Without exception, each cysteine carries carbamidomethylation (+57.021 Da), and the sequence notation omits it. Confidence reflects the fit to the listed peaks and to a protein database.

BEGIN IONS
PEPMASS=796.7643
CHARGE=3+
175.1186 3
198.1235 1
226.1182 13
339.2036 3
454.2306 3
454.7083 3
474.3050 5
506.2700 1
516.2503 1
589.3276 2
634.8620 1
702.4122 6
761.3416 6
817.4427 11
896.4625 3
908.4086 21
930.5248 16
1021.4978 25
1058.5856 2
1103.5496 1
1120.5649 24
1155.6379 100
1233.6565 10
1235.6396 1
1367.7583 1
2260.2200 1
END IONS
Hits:
1) KDGSSNTAFIVIPQLDIDTVVR [99%]
Modified residues: none; Theoretical neutral mass: 2387.2696 Da; Intensity explained: 96%; Precursor neutral mass: 2387.271 Da; Residues the ladder does not order: K1-A8, T19-V21
Matched peaks: y1+ +R 175.1186; y4+ +TVV 474.3050; y5+ +D 589.3276; y6+ +I 702.4122; y7+ +D 817.4427; y8+ +L 930.5248; y9+ +Q 1058.5856; y10+ +P 1155.6379; y11++ +I 634.8620; b8+ 761.3416; b9+ +F 908.4086; b9++ 454.7083; b10+ +I 1021.4978; b11+ +V 1120.5649; b12+ +I 1233.6565; b2-H2O+ 226.1182; b11-NH3+ 1103.5496; internal IPQ 339.2036; internal PQLD 454.2306

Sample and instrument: In terms of species, the sample is from Nitrososphaera viennensis EN76. Conditions of this sample: strain: EN76; material: cells; treatment: copper limitation (TETA chelator); time: 13 days; extract: TRIzol protein extract. The peptides come from proteins digested with trypsin. The peptides were measured on Q Exactive Plus. Processing: isotope clusters collapsed and converted to charge 1; other peaks left as measured.